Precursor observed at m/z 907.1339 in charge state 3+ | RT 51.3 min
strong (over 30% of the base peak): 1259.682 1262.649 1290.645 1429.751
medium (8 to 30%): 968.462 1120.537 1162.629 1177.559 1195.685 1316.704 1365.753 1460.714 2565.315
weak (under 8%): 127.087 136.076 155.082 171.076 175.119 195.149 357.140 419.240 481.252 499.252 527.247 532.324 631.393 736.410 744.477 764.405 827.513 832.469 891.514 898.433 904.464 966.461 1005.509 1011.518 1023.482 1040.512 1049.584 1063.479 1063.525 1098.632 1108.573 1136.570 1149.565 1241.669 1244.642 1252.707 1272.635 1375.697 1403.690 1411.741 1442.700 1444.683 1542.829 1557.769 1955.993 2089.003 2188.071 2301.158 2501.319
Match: GPP(+15.99)GRP(+15.99)GLP(+15.99)GADGLP(+15.99)GPP(+15.99)GTM(+15.99)LVLPFR
Probability correct: 70%
Precursor neutral mass: 2718.380 Da
Assigned peaks:
* 1429.751 = y_13
* 1259.682 = y_11
* 1290.645 = b_14
* 1262.649 = a_14
* 1365.753 = y_13-CH4SO
* 1177.559 = b_13
* 1162.629 = y_10
* 1195.685 = y_11-CH4SO
* 1316.704 = y_12
* 2565.315 = y_25
* 1460.714 = b_16
* 1120.537 = b_12
* 419.240 = y_3
* 764.405 = b_8
* 532.324 = y_4
* 1098.632 = y_10-CH4SO
* 2501.319 = y_25-CH4SO
* 1272.635 = b_14-H2O
* 171.076 = int. P(+15.99)G
* 127.087 = a_2
* 1252.707 = y_12-CH4SO
* 1411.741 = y_13-H2O
* 1241.669 = y_11-H2O
* 1049.584 = y_9
* 631.393 = y_5
* 1542.829 = y_14
* 1375.697 = a_15
* 155.082 = b_2
* 744.477 = y_6
* 1557.769 = b_17
* 527.247 = int. P(+15.99)GADGL
* 1403.690 = b_15
* 736.410 = a_8
* 1005.509 = b_11
* 2188.071 = b_23
* 1442.700 = b_16-H2O
* 1955.993 = y_19
* 891.514 = y_7
* 481.252 = b_5
* 357.140 = int. P(+15.99)GAD
* 1149.565 = a_13
* 175.119 = y_1
* 827.513 = y_7-CH4SO
* 2301.158 = b_24
* 2089.003 = b_22

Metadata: Recorded for this sample: material: bone; setting: modern reference specimen. Digestion protease: trypsin. MS/MS acquired on Orbitrap Exploris 480.